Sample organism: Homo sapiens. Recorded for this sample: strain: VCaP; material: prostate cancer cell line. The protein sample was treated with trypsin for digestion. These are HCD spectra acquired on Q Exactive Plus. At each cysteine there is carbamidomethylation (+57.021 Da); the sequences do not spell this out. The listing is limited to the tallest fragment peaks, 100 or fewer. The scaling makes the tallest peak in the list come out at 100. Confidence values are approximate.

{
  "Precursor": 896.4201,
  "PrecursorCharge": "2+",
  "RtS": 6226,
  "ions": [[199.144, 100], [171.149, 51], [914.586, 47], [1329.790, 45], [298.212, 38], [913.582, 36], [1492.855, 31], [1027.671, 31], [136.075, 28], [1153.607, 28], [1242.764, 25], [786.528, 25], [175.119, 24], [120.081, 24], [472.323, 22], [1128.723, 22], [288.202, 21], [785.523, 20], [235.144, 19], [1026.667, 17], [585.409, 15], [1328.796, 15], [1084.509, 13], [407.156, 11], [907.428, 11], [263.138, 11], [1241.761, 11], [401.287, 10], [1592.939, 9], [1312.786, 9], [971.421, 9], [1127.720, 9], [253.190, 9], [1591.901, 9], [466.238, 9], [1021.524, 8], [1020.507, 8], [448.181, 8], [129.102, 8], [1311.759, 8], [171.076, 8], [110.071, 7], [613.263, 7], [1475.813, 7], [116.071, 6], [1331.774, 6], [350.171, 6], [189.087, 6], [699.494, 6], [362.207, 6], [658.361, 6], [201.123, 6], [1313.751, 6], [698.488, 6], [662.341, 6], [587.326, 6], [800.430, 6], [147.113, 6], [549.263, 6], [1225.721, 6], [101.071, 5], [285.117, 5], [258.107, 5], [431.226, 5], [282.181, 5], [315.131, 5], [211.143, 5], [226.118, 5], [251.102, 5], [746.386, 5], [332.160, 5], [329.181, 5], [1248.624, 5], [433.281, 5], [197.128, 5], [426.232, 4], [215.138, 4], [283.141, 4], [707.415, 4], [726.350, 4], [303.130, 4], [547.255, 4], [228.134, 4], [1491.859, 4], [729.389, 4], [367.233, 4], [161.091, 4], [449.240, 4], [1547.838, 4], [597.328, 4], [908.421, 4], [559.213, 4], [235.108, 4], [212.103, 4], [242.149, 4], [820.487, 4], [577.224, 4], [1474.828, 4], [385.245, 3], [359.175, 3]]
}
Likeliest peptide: STSGFDIINMLM[Oxidation]GFDK - 90%
Calculated monoisotopic mass: 1790.8219 Da
Cleavages seen: 7 of 15
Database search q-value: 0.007
Source protein: Armadillo-like helical domain-containing protein 3 (ARMH3, Q5T2E6)
Organism: Homo sapiens
Residues whose order the peaks leave open: S1-T2, S3-I7, N9-M10, G13-D15
Matched peaks: 147.113 [y1], 466.238 [y4], 613.263 [y5], 726.350 [y6], 971.421 [y8], 1084.509 [y9], 189.087 [b2], 129.102 [y1-H2O], 549.263 [y5-CH4SO], 907.428 [y8-CH4SO], 1248.624 [y11-CH4SO], 171.076 [b2-H2O], 258.107 [b3-H2O], 315.131 [b4-H2O], 577.224 [b6-H2O], 161.091 [a2], 120.081 [imm F]
Another precursor seems to contribute: VVVYSNTIQSIIAIIR (2+), giving 175.119 [y1], 199.144 [b2], 288.202 [y2], 298.212 [b3], 401.287 [y3], 472.323 [y4], 585.409 [y5], 698.488 [y6], 785.523 [y7], 913.582 [y8], 1026.667 [y9], 1127.720 [y10], 1241.761 [y11], 1328.796 [y12], 1491.859 [y13]